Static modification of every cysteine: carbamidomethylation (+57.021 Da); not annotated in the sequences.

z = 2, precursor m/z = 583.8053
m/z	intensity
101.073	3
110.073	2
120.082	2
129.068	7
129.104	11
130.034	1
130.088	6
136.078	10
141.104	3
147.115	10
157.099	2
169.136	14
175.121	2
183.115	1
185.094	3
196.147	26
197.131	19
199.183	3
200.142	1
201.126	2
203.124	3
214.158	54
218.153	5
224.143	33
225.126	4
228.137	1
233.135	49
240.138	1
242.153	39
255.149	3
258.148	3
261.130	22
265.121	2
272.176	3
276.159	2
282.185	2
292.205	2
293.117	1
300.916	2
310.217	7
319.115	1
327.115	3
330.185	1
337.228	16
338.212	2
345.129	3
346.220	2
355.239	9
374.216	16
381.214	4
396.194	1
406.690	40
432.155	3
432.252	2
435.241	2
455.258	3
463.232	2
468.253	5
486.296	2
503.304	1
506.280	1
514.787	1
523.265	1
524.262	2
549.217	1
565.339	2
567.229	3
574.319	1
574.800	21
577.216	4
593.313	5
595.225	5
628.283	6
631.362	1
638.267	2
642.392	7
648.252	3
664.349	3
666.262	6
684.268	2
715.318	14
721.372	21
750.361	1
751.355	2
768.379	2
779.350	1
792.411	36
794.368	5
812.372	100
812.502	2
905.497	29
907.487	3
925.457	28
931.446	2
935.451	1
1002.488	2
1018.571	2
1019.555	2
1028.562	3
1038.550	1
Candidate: QIIPSCSYAK
Conf.: 99%
Calculated mass: 1165.5801 Da | Precursor error: +13.6 ppm | Matched intensity: 56% | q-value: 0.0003 | Source protein: GNAT family N-acetyltransferase (BTBSAS_120059, A0A1D2JQN5) | Location: 67-76 | Organism: Brochothrix thermosphacta | Observed mass: 1165.596 Da
Labelled peaks:
a1	101.073
y1-H2O	129.104
y1-NH3	130.088
imm Y	136.078
y1	147.115
internal PS-CO	157.099
internal PS	185.094
y2-H2O	200.142
y2-NH3	201.126
a2	214.158
y2	218.153
b2-H2O	224.143
b2-NH3	225.126
b2	242.153
internal PSC-H2O	327.115
b3-H2O	337.228
b3-NH3	338.212
internal PSC	345.129
b3	355.239
y3	381.214
y7++	406.690
y8++	463.232
y4	468.253
precursor-H2O++	574.800
internal PSCSY	595.225
y5	628.283
internal PSCSYA	666.262
y6	715.318
b7-H2O	768.379
y7-H2O	794.368
y7	812.372
y8	925.457
b8-H2O	931.446
b9-H2O	1002.488
y9	1038.550
Likely interfering peptide: M[Oxidation]IIAGASAYPR, charge 2, m/z 583.31; its peaks: y1 175.121, b2 261.130, y2 272.176, b3 374.216, y3 435.241, y4 506.280, y5 593.313, y6 664.349, y7 721.372, y8 792.411, y9 905.497

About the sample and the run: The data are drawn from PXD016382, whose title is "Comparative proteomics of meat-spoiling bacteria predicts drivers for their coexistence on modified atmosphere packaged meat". Conditions of this sample: material: bacterial cells; medium: meat simulation medium; time: exponential growth phase. The digest was prepared with trypsin. Measured on Q Exactive HF-X (HCD).